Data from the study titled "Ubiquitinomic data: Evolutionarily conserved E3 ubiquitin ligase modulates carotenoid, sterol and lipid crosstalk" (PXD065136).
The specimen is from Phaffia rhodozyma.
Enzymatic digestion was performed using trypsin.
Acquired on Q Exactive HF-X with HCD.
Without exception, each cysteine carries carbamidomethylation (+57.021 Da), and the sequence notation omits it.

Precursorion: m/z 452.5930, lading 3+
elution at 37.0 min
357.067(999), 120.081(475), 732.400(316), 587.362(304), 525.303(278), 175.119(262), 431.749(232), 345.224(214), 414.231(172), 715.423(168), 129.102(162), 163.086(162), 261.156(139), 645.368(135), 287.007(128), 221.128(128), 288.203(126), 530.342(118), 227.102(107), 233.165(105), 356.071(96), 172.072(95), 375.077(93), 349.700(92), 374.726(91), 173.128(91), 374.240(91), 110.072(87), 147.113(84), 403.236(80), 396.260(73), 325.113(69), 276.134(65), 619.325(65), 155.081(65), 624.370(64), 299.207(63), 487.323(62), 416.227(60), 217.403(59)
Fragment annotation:
175.119 → y1
288.203 → y2
530.342 → y3
645.368 → y4
732.400 → y5
299.207 → b3
396.260 → b4
525.303 → b5
624.370 → b6
Match: KGLPEVSDK[GG]IR
Match probability: 99%
Mods: a diglycine remnant of ubiquitin on K9
Precursor error: +0.2 ppm
Matched intensity: 23%
Cleavages seen: 8 of 10
Protein's organism: Phaffia rhodozyma
Order not shown by the fragments: K1-L3